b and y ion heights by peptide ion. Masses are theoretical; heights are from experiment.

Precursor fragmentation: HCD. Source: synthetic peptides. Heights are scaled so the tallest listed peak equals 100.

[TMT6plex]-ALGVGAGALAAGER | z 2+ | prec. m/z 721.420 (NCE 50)
<pre>
mz:175.119 rel:66 id:y1
mz:301.207 rel:100 id:b1
mz:304.162 rel:4 id:y2
mz:361.183 rel:7 id:y3
mz:414.291 rel:37 id:b2
mz:432.220 rel:10 id:y4
mz:471.313 rel:65 id:b3
mz:503.257 rel:8 id:y5
mz:570.381 rel:21 id:b4
mz:616.341 rel:3 id:y6
mz:627.403 rel:54 id:b5
mz:687.378 rel:2 id:y7
mz:698.440 rel:16 id:b6
mz:744.400 rel:2 id:y8
mz:755.461 rel:42 id:b7
mz:815.437 rel:2 id:y9
mz:826.498 rel:18 id:b8
mz:872.458 rel:4 id:y10
mz:1028.548 rel:4 id:y12
</pre>

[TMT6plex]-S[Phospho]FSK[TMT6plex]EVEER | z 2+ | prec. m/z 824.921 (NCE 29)
<pre>
mz:175.119 rel:57 id:y1
mz:304.162 rel:100 id:y2
mz:397.169 rel:15 id:b1
mz:433.204 rel:9 id:y3
mz:532.273 rel:35 id:y4
mz:553.306 rel:8 id:y7^2+
mz:608.823 rel:4 id:b6^2+
mz:626.840 rel:32 id:y8^2+
mz:737.865 rel:7 id:b8^2+
mz:1018.573 rel:6 id:y6
mz:1105.605 rel:8 id:y7
mz:1117.569 rel:4 id:b5
mz:1252.673 rel:13 id:y8
mz:1345.681 rel:8 id:b7
mz:1474.723 rel:5 id:b8
</pre>

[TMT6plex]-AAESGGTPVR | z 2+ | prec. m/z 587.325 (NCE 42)
<pre>
mz:175.119 rel:100 id:y1
mz:301.207 rel:22 id:b1
mz:371.240 rel:13 id:y3
mz:372.244 rel:21 id:b2
mz:501.287 rel:21 id:b3
mz:586.331 rel:12 id:y6
mz:588.319 rel:15 id:b4
mz:645.341 rel:7 id:b5
mz:673.363 rel:28 id:y7
mz:702.362 rel:32 id:b6
mz:802.405 rel:11 id:y8
mz:803.410 rel:47 id:b7
mz:873.442 rel:24 id:y9
</pre>

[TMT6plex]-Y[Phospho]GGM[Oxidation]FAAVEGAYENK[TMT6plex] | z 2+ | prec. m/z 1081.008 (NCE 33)
<pre>
mz:376.276 rel:100 id:y1
mz:473.200 rel:51 id:b1
mz:490.319 rel:58 id:y2
mz:530.221 rel:12 id:b2
mz:587.243 rel:17 id:b3
mz:619.361 rel:30 id:y3
mz:734.278 rel:13 id:b4
mz:782.425 rel:44 id:y4
mz:853.462 rel:13 id:y5
mz:881.347 rel:18 id:b5
mz:910.483 rel:83 id:y6
mz:952.384 rel:31 id:b6
mz:1039.526 rel:78 id:y7
mz:1122.489 rel:25 id:b8
mz:1138.594 rel:38 id:y8
mz:1209.631 rel:34 id:y9
mz:1251.532 rel:16 id:b9
mz:1280.668 rel:20 id:y10
mz:1379.590 rel:13 id:b11
mz:1427.737 rel:16 id:y11
</pre>